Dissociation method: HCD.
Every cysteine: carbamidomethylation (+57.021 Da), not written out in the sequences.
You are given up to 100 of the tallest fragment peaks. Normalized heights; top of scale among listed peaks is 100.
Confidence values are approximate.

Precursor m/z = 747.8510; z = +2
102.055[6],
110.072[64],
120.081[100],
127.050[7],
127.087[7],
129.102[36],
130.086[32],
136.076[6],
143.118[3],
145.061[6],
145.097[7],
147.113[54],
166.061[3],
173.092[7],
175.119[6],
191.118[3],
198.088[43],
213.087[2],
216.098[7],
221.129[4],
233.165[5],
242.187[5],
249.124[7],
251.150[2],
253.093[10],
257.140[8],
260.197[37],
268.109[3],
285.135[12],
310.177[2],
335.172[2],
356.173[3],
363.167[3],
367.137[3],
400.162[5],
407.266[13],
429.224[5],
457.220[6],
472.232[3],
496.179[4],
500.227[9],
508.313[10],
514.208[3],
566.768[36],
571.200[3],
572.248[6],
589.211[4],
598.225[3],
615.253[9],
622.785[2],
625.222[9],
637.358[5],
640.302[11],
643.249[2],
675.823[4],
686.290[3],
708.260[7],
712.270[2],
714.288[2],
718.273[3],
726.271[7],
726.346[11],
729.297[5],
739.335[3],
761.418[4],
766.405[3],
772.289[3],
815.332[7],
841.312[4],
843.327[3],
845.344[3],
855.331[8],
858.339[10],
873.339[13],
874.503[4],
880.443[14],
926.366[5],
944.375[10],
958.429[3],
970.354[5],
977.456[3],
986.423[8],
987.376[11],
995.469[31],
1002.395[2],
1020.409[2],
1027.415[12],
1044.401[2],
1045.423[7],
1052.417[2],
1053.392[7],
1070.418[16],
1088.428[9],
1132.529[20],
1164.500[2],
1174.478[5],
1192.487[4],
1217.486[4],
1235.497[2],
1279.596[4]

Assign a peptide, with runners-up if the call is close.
{"(+43.01)-TAFHDNEETFLK": "confident"}

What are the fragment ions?
102.055 Imm-E | 110.072 Imm-H | 120.081 Imm-F | 129.102 y1-H2O+ | 130.086 y1-NH3+ | 145.061 b1+ | 147.113 y1+ | 198.088 b2-H2O+ | 216.098 b2+ | 221.129 internal TF-CO | 242.187 y2-H2O+ | 249.124 internal TF | 253.093 internal HD | 257.140 internal FH-CO | 260.197 y2+ | 285.135 internal FH | 335.172 a3+ | 356.173 internal AFH | 363.167 b3+ | 367.137 internal HDN | 400.162 internal FHD | 407.266 y3+ | 472.232 a4+ | 496.179 internal HDNE | 500.227 b4+ | 508.313 y4+ | 514.208 internal FHDN | 566.768 y9++ | 615.253 b5+ | 637.358 y5+ | 640.302 y10++ | 675.823 y11++ | 712.270 b6-NH3+ | 729.297 b6+ | 739.335 precursor-NH3++ | 766.405 y6+ | 841.312 b7-NH3+ | 858.339 b7+ | 880.443 y7+ | 970.354 b8-NH3+ | 977.456 y8-H2O+ | 987.376 b8+ | 995.469 y8+ | 1070.418 b9-H2O+ | 1088.428 b9+ | 1132.529 y9+ | 1217.486 b10-H2O+ | 1235.497 b10+ | 1279.596 y10+

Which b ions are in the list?
b1, b2, b3, b4, b5, b6, b7, b8, b9 and b10.

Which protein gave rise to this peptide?
Albumin (ALB, P02768), residues 149 to 160.